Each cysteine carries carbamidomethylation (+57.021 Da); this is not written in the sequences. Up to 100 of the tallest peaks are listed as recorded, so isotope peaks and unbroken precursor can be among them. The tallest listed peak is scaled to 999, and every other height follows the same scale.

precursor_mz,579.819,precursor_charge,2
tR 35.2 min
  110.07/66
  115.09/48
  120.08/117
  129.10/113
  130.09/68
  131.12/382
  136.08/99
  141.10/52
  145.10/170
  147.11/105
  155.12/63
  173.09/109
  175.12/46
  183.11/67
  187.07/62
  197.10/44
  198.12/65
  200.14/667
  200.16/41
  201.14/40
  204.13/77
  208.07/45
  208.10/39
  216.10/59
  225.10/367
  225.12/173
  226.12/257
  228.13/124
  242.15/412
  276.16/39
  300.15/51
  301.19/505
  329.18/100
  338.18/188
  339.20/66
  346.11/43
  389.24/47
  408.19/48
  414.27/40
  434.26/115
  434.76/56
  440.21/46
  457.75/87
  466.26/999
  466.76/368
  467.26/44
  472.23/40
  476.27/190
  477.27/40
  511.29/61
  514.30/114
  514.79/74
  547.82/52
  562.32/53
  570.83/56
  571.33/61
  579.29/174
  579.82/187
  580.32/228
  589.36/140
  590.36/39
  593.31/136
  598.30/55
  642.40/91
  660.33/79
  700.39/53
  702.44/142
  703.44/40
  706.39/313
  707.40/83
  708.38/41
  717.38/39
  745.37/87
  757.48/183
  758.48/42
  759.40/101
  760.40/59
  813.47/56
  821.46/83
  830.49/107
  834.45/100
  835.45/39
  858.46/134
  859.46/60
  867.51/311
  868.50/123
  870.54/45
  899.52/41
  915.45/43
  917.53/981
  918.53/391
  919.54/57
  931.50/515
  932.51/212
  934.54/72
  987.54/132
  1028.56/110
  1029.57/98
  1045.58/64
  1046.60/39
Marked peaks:
m/z 175.12: y1 +R
m/z 593.31: y5
m/z 706.39: y6 +L
m/z 834.45: y7 +Q
m/z 931.50: y8 +P
m/z 466.26: y8²⁺
m/z 228.13: b2 +NI
m/z 867.51: y8-CH4SO
m/z 434.26: y8-CH4SO²⁺
m/z 457.75: y8-NH3²⁺
m/z 200.14: a2
m/z 547.82: parent-CH4SO²⁺
m/z 579.82: parent²⁺
m/z 339.20: int(IPQ)
m/z 201.14: a2 13C
m/z 434.76: y8-CH4SO²⁺ 13C
m/z 466.76: y8²⁺ 13C
m/z 467.26: y8²⁺ 13C2
m/z 707.40: y6 13C
m/z 868.50: y8-CH4SO 13C
m/z 932.51: y8 13C
Proposed peptides: {"NIPQLTLM[Oxidation]GR": "99%"}
Modified residues: oxidation on M8 | Elemental formula: C49H87N15O15S | Theoretical neutral mass: 1157.6227 Da | Matched intensity: 34% | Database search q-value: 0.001 | Measured neutral mass: 1157.623 Da | Stretches of unproven order: N1-I2, T6-G9
Another precursor seems to contribute: LQSQLLSLEK [z=2] - y1 147.11, b2 242.15, y2 276.16, b3 329.18, y3 389.24, y4 476.27, y5 589.36, y6 702.44, y8 917.53, y9 1045.58

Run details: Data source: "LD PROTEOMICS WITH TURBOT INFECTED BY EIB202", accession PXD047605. This one is from Scophthalmus maximus. Recorded for this sample: material: liver lipid droplets; time: 48 hours post-injection; treatment: PBS injection (control). enzyme=trypsin. Acquisition: HCD on Q Exactive HF.